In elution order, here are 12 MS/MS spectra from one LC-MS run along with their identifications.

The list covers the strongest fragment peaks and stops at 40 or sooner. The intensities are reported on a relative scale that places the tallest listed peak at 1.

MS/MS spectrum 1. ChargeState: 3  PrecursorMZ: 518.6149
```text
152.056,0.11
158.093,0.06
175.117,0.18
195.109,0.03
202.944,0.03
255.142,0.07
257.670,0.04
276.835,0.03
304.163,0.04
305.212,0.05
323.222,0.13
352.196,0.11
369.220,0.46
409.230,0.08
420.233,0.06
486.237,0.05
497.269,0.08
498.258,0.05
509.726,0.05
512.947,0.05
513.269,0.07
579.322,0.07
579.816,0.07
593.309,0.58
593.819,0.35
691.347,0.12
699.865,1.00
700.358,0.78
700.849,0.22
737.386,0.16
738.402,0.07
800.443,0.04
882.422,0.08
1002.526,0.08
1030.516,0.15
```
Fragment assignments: [(175.117, "y1 +R"), (369.220, "y3 +PP"), (498.258, "y4 +E"), (737.386, "y7 +PAA"), (409.230, "b7++"), (593.309, "b11++"), (158.093, "y1-NH3"), (255.142, "y2-NH3"), (352.196, "y3-NH3"), (305.212, "whole tag")]
Peptide call: [TMTpro]-GGGGGARPAAEPPR
Probability: 90%
Mass error: -10.7 ppm

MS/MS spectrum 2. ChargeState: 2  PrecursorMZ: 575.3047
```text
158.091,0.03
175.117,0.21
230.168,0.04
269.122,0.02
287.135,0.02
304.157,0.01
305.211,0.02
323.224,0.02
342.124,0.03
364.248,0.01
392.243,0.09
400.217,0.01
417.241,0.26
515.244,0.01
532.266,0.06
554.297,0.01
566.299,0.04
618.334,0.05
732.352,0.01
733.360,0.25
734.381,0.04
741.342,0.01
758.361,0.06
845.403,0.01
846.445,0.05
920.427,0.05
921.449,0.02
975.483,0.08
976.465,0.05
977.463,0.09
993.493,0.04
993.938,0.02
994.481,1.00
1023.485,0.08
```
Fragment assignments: [(175.117, "y1 +R"), (304.157, "y2 +E"), (417.241, "y3 +L"), (532.266, "y4 +D"), (758.361, "y6 +PE"), (392.243, "b1 +[TMTpro]-S"), (618.334, "b3 +PE"), (733.360, "b4 +D"), (846.445, "b5 +L"), (975.483, "b6 +E"), (158.091, "y1-NH3"), (287.135, "y2-NH3"), (400.217, "y3-NH3"), (515.244, "y4-NH3"), (364.248, "a1"), (566.299, "p-H2O++"), (342.124, "int. PED"), (305.211, "whole tag")]
Peptide call: [TMTpro]-SPEDLER
Probability: 99%
Mass error: -4.3 ppm

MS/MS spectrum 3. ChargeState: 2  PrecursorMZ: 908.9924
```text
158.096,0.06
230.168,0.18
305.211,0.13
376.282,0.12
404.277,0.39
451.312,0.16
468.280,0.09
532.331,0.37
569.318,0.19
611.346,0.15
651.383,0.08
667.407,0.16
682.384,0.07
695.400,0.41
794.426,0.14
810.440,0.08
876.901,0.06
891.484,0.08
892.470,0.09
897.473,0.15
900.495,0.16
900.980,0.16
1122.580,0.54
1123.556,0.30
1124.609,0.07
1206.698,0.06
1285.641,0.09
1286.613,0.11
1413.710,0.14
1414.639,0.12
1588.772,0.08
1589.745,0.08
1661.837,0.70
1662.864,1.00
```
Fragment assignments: [(451.312, "y1 +K[TMTpro]"), (611.346, "y2 +C[Carbamidomethyl]"), (682.384, "y3 +A"), (810.440, "y4 +Q"), (897.473, "y5 +S"), (1122.580, "y7 +PQ"), (1285.641, "y8 +Y"), (1413.710, "y9 +Q"), (404.277, "b1 +[TMTpro]-V"), (695.400, "b3 +QY"), (376.282, "a1"), (667.407, "a3"), (305.211, "whole tag")]
Peptide call: [TMTpro]-VQYPQSQAC[Carbamidomethyl]K[TMTpro]
Probability: 99%
Mass error: -5.3 ppm

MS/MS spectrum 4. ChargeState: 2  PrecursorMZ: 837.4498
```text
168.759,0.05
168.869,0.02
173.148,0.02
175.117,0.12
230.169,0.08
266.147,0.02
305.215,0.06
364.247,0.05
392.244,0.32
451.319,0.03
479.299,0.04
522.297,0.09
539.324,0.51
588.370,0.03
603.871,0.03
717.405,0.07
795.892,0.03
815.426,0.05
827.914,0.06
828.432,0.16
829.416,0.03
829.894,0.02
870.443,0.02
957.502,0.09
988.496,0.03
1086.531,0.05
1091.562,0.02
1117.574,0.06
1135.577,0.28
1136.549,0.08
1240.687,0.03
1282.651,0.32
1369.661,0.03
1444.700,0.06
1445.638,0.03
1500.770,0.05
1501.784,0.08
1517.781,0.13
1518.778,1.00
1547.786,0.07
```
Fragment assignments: [(175.117, "y1 +R"), (539.324, "y5"), (957.502, "y9"), (1086.531, "y10 +E"), (1282.651, "y12 +PV"), (392.244, "b1 +[TMTpro]-S"), (588.370, "b3 +PV"), (717.405, "b4 +E"), (1135.577, "b8"), (522.297, "y5-NH3"), (1117.574, "b8-H2O"), (364.247, "a1"), (828.432, "p-H2O++"), (266.147, "int. PPA"), (305.215, "whole tag")]
Peptide call: [TMTpro]-SPVESTTEPPAVR
Probability: 90%
Mass error: -6.3 ppm

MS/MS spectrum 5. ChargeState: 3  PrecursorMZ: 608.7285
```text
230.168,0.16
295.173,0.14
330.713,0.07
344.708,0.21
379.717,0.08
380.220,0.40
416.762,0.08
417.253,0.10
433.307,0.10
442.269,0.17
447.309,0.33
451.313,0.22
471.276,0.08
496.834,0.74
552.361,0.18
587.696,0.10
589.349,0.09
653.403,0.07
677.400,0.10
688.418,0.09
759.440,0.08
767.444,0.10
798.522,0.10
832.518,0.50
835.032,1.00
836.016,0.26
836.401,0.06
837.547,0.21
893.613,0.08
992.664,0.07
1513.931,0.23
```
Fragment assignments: [(451.313, "y1 +K[TMTpro]"), (832.518, "y6"), (416.762, "y6++"), (893.613, "b3 +[TMTpro]-K[TMTpro]GV"), (447.309, "b3++"), (992.664, "b4 +V"), (496.834, "b4++"), (433.307, "y1-H2O")]
Peptide call: [TMTpro]-K[TMTpro]GVVPGGGLK[TMTpro]
Probability: 90%
Mass error: -9.7 ppm

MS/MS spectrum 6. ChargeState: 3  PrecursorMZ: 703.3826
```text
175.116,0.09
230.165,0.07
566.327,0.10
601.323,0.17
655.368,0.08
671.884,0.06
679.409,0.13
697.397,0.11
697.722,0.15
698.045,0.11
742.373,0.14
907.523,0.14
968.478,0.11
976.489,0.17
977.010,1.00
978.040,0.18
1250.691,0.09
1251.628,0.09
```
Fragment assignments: [(175.116, "y1 +R"), (601.323, "y11++"), (566.327, "b2 +[TMTpro]-NF"), (679.409, "b3 +I"), (907.523, "b5 +LD"), (655.368, "y6-NH3"), (697.722, "p-NH3+++")]
Peptide call: [TMTpro]-NFILDQTNVSAAAQRR
Probability: 90%
Mass error: -9.4 ppm

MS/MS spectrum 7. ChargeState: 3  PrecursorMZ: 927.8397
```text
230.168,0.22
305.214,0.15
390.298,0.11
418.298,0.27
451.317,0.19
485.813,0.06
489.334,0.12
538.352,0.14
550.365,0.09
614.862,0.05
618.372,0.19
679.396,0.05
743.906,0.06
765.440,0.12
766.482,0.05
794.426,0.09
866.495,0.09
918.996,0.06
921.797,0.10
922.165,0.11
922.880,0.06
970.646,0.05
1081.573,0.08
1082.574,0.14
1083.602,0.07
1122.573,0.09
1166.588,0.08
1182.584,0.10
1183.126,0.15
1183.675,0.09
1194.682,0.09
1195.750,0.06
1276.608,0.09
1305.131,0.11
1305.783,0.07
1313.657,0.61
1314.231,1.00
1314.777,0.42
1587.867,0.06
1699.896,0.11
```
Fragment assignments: [(451.317, "y1 +K[TMTpro]"), (538.352, "y2 +S"), (970.646, "y3 +K[TMTpro]"), (614.862, "y5++ +EE"), (679.396, "y6++ +E"), (743.906, "y7++ +E"), (1587.867, "y8 +T"), (794.426, "y8++"), (1082.574, "y13++"), (418.298, "b1 +[TMTpro]-I"), (489.334, "b2 +A"), (618.372, "b3 +E"), (765.440, "b4 +F"), (866.495, "b5 +T"), (1081.573, "b7 +TN"), (1194.682, "b8 +L"), (1122.573, "b14++"), (390.298, "a1"), (922.165, "p-NH3+++"), (305.214, "whole tag")]
Peptide call: [TMTpro]-IAEFTTNLTEEEEK[TMTpro]SK[TMTpro]
Probability: 99%
Mass error: -10.5 ppm

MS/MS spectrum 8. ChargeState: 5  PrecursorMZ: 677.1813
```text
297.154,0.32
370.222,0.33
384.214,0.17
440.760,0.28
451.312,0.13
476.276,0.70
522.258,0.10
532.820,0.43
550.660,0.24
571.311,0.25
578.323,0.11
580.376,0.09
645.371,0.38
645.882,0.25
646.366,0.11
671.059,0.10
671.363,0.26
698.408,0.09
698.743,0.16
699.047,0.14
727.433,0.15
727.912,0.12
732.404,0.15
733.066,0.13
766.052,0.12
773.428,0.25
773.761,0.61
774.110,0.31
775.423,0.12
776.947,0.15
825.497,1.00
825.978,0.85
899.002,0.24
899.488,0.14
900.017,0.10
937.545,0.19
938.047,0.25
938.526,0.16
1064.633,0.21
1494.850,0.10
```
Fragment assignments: [(451.312, "y1 +K[TMTpro]"), (727.433, "y9++"), (776.947, "y10++ +V"), (825.497, "y11++ +P"), (550.660, "y11+++"), (899.002, "y12++ +F"), (698.408, "y15+++ +PAQ"), (773.428, "y18+++ +PGA"), (571.311, "b2 +[TMTpro]-EH"), (384.214, "b4++ +PV"), (440.760, "b5++ +L"), (476.276, "b6++ +A"), (1064.633, "b7 +L"), (532.820, "b7++"), (645.371, "b10++ +PGA"), (297.154, "int. PAQ"), (698.743, "y15+++ iso1"), (773.761, "y18+++ iso1")]
Peptide call: [TMTpro]-EHPVLALPGAPAQFPVLEEHRPLQK[TMTpro]
Probability: 90%
Mass error: -15.3 ppm

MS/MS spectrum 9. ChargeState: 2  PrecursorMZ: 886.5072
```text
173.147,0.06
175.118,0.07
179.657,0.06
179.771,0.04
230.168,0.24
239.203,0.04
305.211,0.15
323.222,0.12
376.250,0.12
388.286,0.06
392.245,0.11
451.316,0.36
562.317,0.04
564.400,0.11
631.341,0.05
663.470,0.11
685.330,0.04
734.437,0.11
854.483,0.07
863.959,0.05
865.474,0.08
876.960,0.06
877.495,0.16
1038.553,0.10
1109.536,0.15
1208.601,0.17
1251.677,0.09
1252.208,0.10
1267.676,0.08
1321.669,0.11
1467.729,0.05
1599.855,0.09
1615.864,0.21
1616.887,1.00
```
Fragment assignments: [(451.316, "y1 +K[TMTpro]"), (564.400, "y2 +L"), (663.470, "y3 +V"), (1267.676, "y8"), (392.245, "b1 +[TMTpro]-S"), (734.437, "b4 +LTQ"), (865.474, "b5 +M"), (1109.536, "b7 +ED"), (1208.601, "b8 +V"), (1321.669, "b9 +L"), (877.495, "p-H2O++"), (305.211, "whole tag")]
Peptide call: [TMTpro]-SLTQMEDVLK[TMTpro]
Probability: 99%
Mass error: -2.7 ppm

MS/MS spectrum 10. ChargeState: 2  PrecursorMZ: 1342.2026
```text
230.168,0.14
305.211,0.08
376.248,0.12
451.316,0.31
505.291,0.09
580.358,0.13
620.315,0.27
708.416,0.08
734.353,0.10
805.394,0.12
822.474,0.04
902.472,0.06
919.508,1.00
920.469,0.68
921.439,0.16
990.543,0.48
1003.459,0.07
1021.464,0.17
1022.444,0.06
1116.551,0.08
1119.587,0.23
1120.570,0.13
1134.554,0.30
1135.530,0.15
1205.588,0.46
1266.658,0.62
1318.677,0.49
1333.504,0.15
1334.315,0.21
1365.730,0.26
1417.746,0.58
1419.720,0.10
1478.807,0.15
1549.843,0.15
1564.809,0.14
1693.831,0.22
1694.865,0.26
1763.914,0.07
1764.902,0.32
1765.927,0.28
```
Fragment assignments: [(451.316, "y1 +K[TMTpro]"), (580.358, "y2 +E"), (708.416, "y3 +Q"), (919.508, "y5 +PN"), (990.543, "y6 +A"), (1119.587, "y7 +E"), (1266.658, "y8 +F"), (1365.730, "y9 +V"), (1478.807, "y10 +L"), (1549.843, "y11 +A"), (376.248, "b1 +[TMTpro]-A"), (505.291, "b2 +E"), (620.315, "b3 +D"), (734.353, "b4 +N"), (805.394, "b5 +A"), (1021.464, "b7 +DT"), (1134.554, "b8 +L"), (1205.588, "b9 +A"), (1318.677, "b10 +L"), (1417.746, "b11 +V"), (1564.809, "b12 +F"), (1693.831, "b13 +E"), (1764.902, "b14 +A"), (1003.459, "b7-H2O"), (1116.551, "b8-H2O"), (305.211, "whole tag")]
Peptide call: [TMTpro]-AEDNADTLALVFEAPNQEK[TMTpro]
Probability: 99%
Mass error: -3.4 ppm

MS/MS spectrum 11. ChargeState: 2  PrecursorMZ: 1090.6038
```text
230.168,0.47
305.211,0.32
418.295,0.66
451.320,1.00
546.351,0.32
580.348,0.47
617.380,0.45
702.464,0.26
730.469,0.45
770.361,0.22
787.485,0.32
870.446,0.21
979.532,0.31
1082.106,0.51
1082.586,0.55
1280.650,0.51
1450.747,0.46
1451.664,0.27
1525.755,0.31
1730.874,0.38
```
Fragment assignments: [(451.320, "y1 +K[TMTpro]"), (580.348, "y2 +E"), (979.532, "y5 +WNV"), (1280.650, "y8 +GED"), (1450.747, "y10 +GL"), (418.295, "b1 +[TMTpro]-I"), (546.351, "b2 +Q"), (617.380, "b3 +A"), (730.469, "b4 +L"), (787.485, "b5 +G"), (1082.106, "p-NH3++"), (305.211, "whole tag")]
Peptide call: [TMTpro]-IQALGLGEDWNVEK[TMTpro]
Probability: 90%
Mass error: -9.3 ppm

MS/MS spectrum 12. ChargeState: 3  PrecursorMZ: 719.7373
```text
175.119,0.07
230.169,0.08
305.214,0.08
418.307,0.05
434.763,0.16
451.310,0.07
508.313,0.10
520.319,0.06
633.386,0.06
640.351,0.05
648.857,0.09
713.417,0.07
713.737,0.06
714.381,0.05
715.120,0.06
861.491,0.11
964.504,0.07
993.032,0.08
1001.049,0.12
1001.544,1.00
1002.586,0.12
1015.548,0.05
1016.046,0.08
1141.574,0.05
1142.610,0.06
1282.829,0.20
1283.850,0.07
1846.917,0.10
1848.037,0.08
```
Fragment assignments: [(175.119, "y1 +R"), (434.763, "y4++ +K[TMTpro]FN"), (648.857, "y8++"), (633.386, "b3 +[TMTpro]-SQL"), (861.491, "b5 +ID"), (640.351, "y8-NH3++"), (713.737, "p-H2O+++"), (305.214, "whole tag")]
Peptide call: [TMTpro]-SQLIDELADK[TMTpro]FNR
Probability: 90%
Mass error: -8.6 ppm

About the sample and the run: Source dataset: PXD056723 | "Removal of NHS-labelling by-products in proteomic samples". Organisms in this study: Homo sapiens and Bos taurus. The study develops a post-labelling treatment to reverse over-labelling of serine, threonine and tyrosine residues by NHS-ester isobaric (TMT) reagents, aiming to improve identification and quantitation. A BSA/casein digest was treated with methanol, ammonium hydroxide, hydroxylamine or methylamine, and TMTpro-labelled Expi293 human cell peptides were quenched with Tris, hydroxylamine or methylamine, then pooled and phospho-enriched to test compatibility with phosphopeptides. Sample conditions: strain: Expi293; material: cell line tryptic peptides; treatment: Tris quench. Protease: trypsin. Fragmentation: HCD; instrument: Orbitrap Ascend.